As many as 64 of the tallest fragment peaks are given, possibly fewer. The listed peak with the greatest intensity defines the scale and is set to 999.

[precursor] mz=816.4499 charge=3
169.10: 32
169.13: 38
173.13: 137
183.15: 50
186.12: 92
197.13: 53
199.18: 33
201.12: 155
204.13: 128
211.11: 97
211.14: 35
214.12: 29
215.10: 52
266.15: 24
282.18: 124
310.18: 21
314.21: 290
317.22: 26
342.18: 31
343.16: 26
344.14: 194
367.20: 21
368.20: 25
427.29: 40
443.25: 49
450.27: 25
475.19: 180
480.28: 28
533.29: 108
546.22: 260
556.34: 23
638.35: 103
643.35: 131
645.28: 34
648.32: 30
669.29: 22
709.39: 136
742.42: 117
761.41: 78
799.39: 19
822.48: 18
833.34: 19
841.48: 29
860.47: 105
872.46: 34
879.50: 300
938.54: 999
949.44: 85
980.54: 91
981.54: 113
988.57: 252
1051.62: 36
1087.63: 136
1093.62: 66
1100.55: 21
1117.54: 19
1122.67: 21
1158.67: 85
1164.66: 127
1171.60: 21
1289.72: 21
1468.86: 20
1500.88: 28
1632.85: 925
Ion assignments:
m/z 310.18: y2 +YK
m/z 367.20: y3 +G
m/z 480.28: y4 +L
m/z 638.35: y6 +SA
m/z 709.39: y7 +A
m/z 822.48: y8 +I
m/z 879.50: y9 +G
m/z 980.54: y10 +T
m/z 1093.62: y11 +L
m/z 1164.66: y12 +A
m/z 201.12: b2 +SI
m/z 314.21: b3 +I
m/z 427.29: b4 +I
m/z 556.34: b5 +E
m/z 173.13: a2
m/z 343.16: internal PTSG
m/z 981.54: y10 M+1
Match: SIIIEPTSGNTGIALTGIASALGYK - 0.99
PTMs: none; Theoretical neutral mass: 2446.3319 Da; Error: -1.6 ppm; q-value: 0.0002; From protein: Cysteine synthase (cysM2, A0A060HED8); Measured neutral mass: 2446.328 Da; Stretches of unproven order: S1-I2, P6-I13, S20-A21, Y24-K25

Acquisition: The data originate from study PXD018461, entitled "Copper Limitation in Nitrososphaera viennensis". The material is from Nitrososphaera viennensis EN76. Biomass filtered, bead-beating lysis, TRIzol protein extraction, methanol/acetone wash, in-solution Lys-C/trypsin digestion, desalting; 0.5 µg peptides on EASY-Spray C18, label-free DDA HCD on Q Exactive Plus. The sample: strain: EN76; material: cells; treatment: copper limitation (TETA chelator); time: 13 days; extract: TRIzol protein extract. Enzymatic digestion was performed using trypsin. Tandem mass spectra were obtained on Q Exactive Plus. Processing: isotope clusters collapsed and converted to charge 1; other peaks left as measured.